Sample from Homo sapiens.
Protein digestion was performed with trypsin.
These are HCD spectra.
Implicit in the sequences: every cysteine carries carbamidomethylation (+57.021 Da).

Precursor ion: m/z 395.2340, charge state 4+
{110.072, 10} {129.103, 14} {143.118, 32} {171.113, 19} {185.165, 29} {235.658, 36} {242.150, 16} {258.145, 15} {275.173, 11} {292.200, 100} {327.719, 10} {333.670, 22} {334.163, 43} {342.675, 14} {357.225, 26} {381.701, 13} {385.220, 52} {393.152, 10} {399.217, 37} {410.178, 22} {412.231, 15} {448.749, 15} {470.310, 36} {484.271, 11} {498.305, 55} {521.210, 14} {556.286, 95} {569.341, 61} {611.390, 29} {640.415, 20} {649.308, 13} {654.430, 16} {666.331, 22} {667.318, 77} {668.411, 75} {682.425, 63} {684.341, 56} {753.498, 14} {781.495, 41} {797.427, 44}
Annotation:
110.072  immonium H
129.103  y1-H2O
143.118  internal-AV-CO
171.113  internal-AV
242.150  internal-IQ
258.145  y2-NH3
275.173  y2
333.670  y6-H2O++
334.163  y6-NH3++
342.675  y6++
357.225  a3
385.220  b3
399.217  y7++
410.178  internal-QGSH
412.231  y3
448.749  y8++
470.310  a4
484.271  y9++
498.305  b4
556.286  y5
611.390  b5
654.430  a6
666.331  y6-H2O
667.318  y6-NH3
682.425  b6
684.341  y6
753.498  a7
781.495  b7
797.427  y7
Candidate: LDRILAVIQGSHQK (high, 99%)
Elemental formula: C69H120N22O20 | Explained intensity: 71% | Protein: Pseudouridylate synthase TRUB2, mitochondrial (TRUB2, O95900) | Position in protein: 161-174 | Taxon: Homo sapiens